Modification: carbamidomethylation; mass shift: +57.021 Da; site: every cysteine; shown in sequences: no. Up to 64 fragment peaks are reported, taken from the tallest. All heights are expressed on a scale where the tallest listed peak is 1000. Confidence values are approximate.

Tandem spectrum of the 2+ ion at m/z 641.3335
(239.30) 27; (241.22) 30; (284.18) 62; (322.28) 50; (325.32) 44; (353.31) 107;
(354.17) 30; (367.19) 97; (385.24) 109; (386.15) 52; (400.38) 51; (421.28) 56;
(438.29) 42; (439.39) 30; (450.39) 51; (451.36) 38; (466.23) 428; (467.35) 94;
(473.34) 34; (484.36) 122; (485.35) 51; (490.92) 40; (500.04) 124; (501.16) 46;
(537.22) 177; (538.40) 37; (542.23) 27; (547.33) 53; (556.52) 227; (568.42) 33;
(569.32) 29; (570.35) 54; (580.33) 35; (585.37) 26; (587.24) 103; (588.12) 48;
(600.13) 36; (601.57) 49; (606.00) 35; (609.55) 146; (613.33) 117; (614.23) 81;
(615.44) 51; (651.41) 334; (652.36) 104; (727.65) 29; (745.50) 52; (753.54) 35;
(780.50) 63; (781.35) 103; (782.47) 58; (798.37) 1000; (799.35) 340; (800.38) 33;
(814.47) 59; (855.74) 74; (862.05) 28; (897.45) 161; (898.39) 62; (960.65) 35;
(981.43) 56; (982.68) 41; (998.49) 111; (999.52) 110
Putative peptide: GLITVFNSQM(ox)R, 99%
Mods: oxidation on M10; Chemical formula: C55H92N16O17S; Precursor error: -1.8 ppm; Backbone bonds with an ion: 7 of 10; Neutral mass: 1280.652 Da
Annotated peaks:
322.28	y2
537.22	y4
651.41	y5
798.37	y6
897.45	y7
998.49	y8
500.04	y8²⁺
556.52	y9²⁺
284.18	b3
385.24	b4
484.36	b5
745.50	b7
960.65	b9
781.35	y6-NH3
981.43	y8-NH3
367.19	b4-H2O
466.23	b5-H2O
814.47	b8-H2O
467.35	b5-H2O M+1
485.35	b5 M+1
538.40	y4 M+1
652.36	y5 M+1
782.47	y6-NH3 M+1
799.35	y6 M+1
898.39	y7 M+1

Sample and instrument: The sample originates from Sus scrofa domesticus. The enzyme used for digestion was trypsin. Tandem mass spectra were obtained on LTQ Orbitrap Velos by means of CID fragmentation. Fragment tolerance: 0.5 m/z.